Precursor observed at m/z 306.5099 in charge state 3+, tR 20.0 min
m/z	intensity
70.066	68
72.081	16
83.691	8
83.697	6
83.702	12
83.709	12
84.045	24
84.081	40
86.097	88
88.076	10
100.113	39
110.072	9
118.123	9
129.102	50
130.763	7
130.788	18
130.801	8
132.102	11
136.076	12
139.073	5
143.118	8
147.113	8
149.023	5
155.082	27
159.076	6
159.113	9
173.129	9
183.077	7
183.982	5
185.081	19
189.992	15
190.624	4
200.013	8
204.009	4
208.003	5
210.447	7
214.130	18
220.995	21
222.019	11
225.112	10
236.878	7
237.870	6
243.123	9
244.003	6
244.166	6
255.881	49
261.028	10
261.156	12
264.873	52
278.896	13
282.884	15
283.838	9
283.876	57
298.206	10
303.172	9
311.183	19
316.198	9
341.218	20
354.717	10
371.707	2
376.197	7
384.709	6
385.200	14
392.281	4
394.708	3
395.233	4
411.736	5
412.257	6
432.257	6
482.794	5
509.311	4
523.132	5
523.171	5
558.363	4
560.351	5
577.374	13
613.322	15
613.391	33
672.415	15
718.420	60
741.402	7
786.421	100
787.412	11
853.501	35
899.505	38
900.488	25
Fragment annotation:
* 132.102 = y1 +L
* 432.257 = y4 +RGS
* 560.351 = y5 +K
* 316.198 = y6(2+) +A
* 718.420 = y7 +S
* 395.233 = y8(2+) +A
* 786.421 = b8
* 183.077 = b2-17
* 384.709 = b8-18(2+)
* 385.200 = b8-17(2+)
* 84.045 = imm. Q-17
* 84.081 = imm. K-17
* 86.097 = imm. L/I
Peptide candidates:
1. QASAKRGSL, probability 99%
Mods: none
Chemical formula: C37H68N14O13
Mass error: -1.3 ppm
Backbone bonds with an ion: 6 of 8
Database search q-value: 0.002
Residues whose order the peaks leave open: R6-S8

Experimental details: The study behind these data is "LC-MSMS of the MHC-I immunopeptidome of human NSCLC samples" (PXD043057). Organism(s): Homo sapiens. Sample details: material: lung tumor tissue; clinical group: non-small cell lung carcinoma; extract: MHC class I immunoprecipitation (W6/32), eluted peptides. Digestion protocol: none (no protease). For these measurements the instrument was orbitrap.